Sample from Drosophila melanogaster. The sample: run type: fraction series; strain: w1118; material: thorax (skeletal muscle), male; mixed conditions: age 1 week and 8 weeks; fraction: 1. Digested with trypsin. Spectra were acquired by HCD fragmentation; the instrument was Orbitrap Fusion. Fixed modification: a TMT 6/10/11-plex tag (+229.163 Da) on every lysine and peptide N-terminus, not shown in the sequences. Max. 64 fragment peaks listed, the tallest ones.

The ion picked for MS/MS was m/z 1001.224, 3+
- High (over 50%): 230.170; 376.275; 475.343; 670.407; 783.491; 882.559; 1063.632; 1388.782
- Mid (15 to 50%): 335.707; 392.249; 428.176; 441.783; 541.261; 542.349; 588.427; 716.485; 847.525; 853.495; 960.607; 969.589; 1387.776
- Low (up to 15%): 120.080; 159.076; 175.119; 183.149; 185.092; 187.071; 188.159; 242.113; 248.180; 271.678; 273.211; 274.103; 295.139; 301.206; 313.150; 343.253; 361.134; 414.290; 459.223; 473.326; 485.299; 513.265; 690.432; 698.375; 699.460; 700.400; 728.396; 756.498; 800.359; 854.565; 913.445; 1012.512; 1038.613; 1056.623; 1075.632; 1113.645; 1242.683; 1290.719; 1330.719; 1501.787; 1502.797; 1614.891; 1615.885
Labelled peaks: 376.28 = y1 +K | 475.34 = y2 +V | 588.43 = y3 +I | 716.49 = y4 +Q | 847.53 = y5 +M | 960.61 = y6 +L | 1075.63 = y7 +D | 1290.72 = y9 +SQ | 1387.78 = y10 +P | 301.21 = b1 +A | 414.29 = b2 +L | 542.35 = b3 +Q | 670.41 = b4 +Q | 783.49 = b5 +L | 882.56 = b6 +V | 969.59 = b7 +S | 1056.62 = b8 +S | 1113.65 = b9 +G | 1242.68 = b10 +E | 1614.89 = b14 | 699.46 = y4-NH3 | 1038.61 = b8-H2O | 273.21 = a1 | 854.57 = a6 | 159.08 = GE-CO internal | 185.09 = PS internal | 187.07 = GE internal | 274.10 = SGE internal | 295.14 = PSQ-H2O internal | 313.15 = PSQ internal | 361.13 = SSGE internal | 428.18 = PSQD internal | 541.26 = PSQDL internal | 230.17 = tag ion | 1388.78 = y10 isotope
Best candidate: ALQQLVSSGESTALPSQDLMQIVK
How sure: 0.99
Modified residues: only the fixed ones
Molecular formula: C125[13C]8H227N31[15N]2O42S
Bond coverage: 19 of 23
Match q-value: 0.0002
Source protein: Integrator complex subunit 15 (IntS15, Q9VPF9)
Location: 280-303
Protein's organism: Drosophila melanogaster
Order not fixed by the main ion series: S11-L14, S16-Q17